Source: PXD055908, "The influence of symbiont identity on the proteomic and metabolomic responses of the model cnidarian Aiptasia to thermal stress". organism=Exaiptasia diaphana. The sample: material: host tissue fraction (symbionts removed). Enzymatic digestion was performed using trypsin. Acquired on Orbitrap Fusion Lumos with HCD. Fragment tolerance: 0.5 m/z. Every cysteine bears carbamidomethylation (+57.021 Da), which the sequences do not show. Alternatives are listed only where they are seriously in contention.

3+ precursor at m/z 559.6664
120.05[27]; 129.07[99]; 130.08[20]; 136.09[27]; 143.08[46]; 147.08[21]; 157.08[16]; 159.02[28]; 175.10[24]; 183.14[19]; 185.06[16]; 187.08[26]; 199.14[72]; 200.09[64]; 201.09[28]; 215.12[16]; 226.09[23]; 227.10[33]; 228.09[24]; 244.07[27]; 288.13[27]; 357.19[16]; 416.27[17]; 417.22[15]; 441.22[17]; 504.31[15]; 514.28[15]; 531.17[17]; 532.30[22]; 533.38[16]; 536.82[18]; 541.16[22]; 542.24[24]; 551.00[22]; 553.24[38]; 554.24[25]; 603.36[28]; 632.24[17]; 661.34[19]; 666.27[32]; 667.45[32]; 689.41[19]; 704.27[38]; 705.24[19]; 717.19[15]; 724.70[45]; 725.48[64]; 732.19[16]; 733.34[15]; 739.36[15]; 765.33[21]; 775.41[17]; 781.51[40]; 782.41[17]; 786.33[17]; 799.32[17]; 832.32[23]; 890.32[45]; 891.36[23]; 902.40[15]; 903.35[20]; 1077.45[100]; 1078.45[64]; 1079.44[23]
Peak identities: y1 +R (175.10), y2 +L (288.13), y3 +Q (416.27), y4 +H (553.24), y5 +L (666.27), y6 +V (765.33), y11++ (661.34), y13++ +GV (739.36), y14++ +A (775.41), b3++ +KAG (129.07), b8 (799.32), y1-H2O (157.08), a5 or y11+++ (441.22)
Sequence: KAGVIDTNLVLHQLR
Assignment confidence: almost certain
Other candidates: none
Elemental formula: C74H129N23O21; Monoisotopic mass: 1675.9733 Da; Precursor error: +2.4 ppm; Share of listed intensity explained: 20%; Bond coverage: 11 of 14; Precursor neutral mass: 1675.977 Da; Order not fixed by the main ion series: I5-N8